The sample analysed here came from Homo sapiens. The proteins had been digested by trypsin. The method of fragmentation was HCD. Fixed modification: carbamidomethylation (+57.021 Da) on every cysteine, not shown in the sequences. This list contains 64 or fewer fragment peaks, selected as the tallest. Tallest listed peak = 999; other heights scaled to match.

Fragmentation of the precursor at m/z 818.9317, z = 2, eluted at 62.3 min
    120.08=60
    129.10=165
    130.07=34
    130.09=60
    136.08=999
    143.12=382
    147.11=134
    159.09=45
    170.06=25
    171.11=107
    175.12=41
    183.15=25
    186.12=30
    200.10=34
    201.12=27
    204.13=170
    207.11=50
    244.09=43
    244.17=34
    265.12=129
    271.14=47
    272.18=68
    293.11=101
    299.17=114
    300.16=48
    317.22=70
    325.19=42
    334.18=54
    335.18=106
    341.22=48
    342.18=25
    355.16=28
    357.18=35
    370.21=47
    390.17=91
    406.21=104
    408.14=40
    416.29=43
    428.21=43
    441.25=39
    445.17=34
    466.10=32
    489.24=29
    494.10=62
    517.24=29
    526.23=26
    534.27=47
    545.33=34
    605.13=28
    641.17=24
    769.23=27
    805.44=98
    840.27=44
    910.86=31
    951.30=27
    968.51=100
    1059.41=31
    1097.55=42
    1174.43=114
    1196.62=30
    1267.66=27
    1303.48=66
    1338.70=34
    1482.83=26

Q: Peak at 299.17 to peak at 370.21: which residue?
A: The match is alanine (A): gap 71.04, residue mass 71.04.

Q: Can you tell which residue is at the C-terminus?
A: Lysine (K).

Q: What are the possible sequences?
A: AVQAAVQ(+0.98)YPYEVGIK
Est. probability: 0.95

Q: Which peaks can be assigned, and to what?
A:
129.10 y1-H2O
130.09 y1-NH3
136.08 immonium Y
143.12 a2
147.11 y1
171.11 b2
200.10 internal QA
265.12 internal Q(+0.98)Y-CO
271.14 internal QAA
293.11 internal Q(+0.98)Y
299.17 b3
300.16 internal AVQ(+0.98)
317.22 y3
370.21 b4
390.17 internal Q(+0.98)YP
416.29 y4
441.25 b5
489.24 internal VQ(+0.98)YP
545.33 y5
805.44 y7
968.51 y8
1097.55 y9
1196.62 y10
1267.66 y11
1338.70 y12

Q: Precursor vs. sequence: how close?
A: Compared with the calculated m/z (818.9327), the error amounts to -1.2 ppm.

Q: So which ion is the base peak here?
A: You are looking at immonium Y at m/z 136.08, which corresponds to the immonium ion of tyrosine.

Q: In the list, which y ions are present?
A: y1, y3, y4, y5, y7, y8, y9, y10, y11 and y12.

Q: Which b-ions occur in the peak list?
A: b2, b3, b4 and b5.